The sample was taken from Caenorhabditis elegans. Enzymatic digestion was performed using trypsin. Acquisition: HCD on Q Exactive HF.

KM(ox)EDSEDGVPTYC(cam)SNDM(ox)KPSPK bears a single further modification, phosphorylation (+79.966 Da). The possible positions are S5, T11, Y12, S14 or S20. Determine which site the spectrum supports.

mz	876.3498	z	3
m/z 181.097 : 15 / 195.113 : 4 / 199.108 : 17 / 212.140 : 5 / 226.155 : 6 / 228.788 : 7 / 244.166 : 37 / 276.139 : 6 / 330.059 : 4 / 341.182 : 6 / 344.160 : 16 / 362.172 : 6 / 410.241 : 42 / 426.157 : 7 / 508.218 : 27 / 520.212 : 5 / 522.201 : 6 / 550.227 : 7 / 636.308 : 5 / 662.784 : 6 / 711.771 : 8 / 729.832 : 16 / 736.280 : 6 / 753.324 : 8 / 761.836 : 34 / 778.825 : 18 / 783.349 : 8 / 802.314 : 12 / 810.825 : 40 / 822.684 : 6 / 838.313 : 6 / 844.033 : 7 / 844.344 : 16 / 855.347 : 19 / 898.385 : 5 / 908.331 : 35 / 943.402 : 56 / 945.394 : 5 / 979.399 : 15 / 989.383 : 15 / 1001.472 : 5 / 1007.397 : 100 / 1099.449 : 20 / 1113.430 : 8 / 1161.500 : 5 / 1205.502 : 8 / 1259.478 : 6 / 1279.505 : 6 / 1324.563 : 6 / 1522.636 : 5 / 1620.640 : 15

The signal assigned to y4+ at 508.218, y5+ at 636.308 and y6+ at 783.349 is compatible with S20 and not with S14. S20 fits y4+ at 508.218, y6+ at 783.349 and y9+ at 1099.449; the alternative, Y12, fails to. y4+ at 508.218, y9+ at 1099.449 and b11+ at 1205.502 will fit S20 but will not fit T11. S20 bears the modification, and the peptide is KM(ox)EDSEDGVPTYC(cam)SNDM(ox)KPS(ph)PK.

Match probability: 99%
Explained peaks: 181.097 -> internal PT-H2O, 199.108 -> internal PT, 212.140 -> b2-CH4SO+, 226.155 -> y2-H2O+, 244.166 -> y2+, 276.139 -> b2+, 341.182 -> b3-CH4SO+, 344.160 -> internal PTY-H2O, 362.172 -> internal PTY, 410.241 -> y4-H3PO4+, 426.157 -> b7++, 508.218 -> y4+, 520.212 -> b4+, 522.201 -> internal PTYC(cam), 550.227 -> y9++, 636.308 -> y5+, 662.784 -> y11-H3PO4++, 711.771 -> y11++, 736.280 -> b6+, 761.836 -> y13-H3PO4++, 778.825 -> y13-CH4SO++, 783.349 -> y6+, 802.314 -> y13-NH3++, 810.825 -> y13++, 898.385 -> y7+, 908.331 -> b8+, 943.402 -> b9-CH4SO+, 979.399 -> a9+, 989.383 -> b9-H2O+, 1001.472 -> y9-H3PO4+, 1007.397 -> b9+, 1099.449 -> y9+, 1161.500 -> y10-H3PO4+, 1205.502 -> b11+, 1259.478 -> y10+, 1324.563 -> y11-H3PO4+, 1620.640 -> y13+